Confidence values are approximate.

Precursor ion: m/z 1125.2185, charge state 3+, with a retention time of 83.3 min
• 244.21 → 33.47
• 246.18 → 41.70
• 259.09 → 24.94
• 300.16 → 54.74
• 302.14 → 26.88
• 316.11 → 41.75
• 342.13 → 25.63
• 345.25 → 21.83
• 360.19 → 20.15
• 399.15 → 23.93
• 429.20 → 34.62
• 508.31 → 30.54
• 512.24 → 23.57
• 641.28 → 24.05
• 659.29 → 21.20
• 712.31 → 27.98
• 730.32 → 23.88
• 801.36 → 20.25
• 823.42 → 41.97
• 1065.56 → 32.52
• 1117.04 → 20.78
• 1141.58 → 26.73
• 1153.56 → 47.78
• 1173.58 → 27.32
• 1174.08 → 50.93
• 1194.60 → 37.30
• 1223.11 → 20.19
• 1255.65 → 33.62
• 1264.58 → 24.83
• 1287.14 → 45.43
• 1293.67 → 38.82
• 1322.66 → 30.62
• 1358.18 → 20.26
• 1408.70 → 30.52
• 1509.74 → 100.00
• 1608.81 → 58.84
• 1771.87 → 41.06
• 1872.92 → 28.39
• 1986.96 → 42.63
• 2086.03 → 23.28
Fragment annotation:
246.18 → y2
345.25 → y3
508.31 → y4
823.42 → y7
1065.56 → y9
1194.60 → y10
1293.67 → y11
1408.70 → y12
1509.74 → y13
1608.81 → y14
1771.87 → y15
1872.92 → y16
1986.96 → y17
2086.03 → y18
1117.04 → y19++
1173.58 → y20++
1223.11 → y21++
1287.14 → y23++
1322.66 → y24++
1358.18 → y25++
300.16 → b3
429.20 → b4
659.29 → b6
730.32 → b7
801.36 → b8
1141.58 → b12
512.24 → b5-H2O
641.28 → b6-H2O
712.31 → b7-H2O
259.09 → internal-EE
302.14 → internal-TEA
316.11 → internal-GEE
360.19 → internal-VLM(ox)
1174.08 → y20++ 13C
Assignment: LGEETEAAGAVLM(ox)VNTYVTDVENKGEEYVVK
Confidence in the match: 0.99
Modified residues: oxidation on M13
Molecular formula: C146H233N35O54S
Calculated monoisotopic mass: 3372.6283 Da
Error: +1.6 ppm
Intensity explained: 86%
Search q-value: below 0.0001
From protein: NAD(FAD)-dependent dehydrogenase, putative (EHI_099700, C4M6H3)
Residues: 584-614
Species: Entamoeba histolytica
Order not shown by the fragments: L1-E3, T5-E6, G9-A10, N23-K24, G25-E27, V30-K31

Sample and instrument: The sample under study is from Entamoeba histolytica HM-1:IMSS. Enzyme: trypsin. Mass spectrometer used: Orbitrap Fusion Lumos.